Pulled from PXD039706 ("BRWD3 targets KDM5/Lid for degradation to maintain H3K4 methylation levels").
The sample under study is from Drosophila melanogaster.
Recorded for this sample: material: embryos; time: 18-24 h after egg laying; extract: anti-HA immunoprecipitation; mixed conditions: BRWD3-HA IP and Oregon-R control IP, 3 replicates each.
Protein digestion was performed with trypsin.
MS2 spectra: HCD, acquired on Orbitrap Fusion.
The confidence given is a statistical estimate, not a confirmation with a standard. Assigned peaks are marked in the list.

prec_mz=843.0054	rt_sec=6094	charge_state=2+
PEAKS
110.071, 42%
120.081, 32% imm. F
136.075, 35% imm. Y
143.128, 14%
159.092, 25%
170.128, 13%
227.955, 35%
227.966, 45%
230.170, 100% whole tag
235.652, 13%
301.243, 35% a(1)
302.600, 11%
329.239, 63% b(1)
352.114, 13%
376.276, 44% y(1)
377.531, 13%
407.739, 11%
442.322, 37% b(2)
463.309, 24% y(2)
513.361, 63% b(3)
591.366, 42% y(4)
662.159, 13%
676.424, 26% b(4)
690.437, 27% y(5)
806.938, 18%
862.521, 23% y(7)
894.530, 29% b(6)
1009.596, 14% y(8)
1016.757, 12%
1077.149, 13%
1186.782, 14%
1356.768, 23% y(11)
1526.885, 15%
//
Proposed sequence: [TMT6plex]-VIAYFATVGASK[TMT6plex], probability 99%
PTMs: a TMT 6/10/11-plex tag on the N-terminus and a TMT 6/10/11-plex tag on K12; Molecular formula: C74[13C]8H131N15[15N]2O20; Monoisotopic mass: 1683.9965 Da; Precursor error: -0.2 ppm; Matched intensity: 66%; Backbone bonds with an ion: 10 of 11; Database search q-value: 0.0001; Neutral mass: 1683.996 Da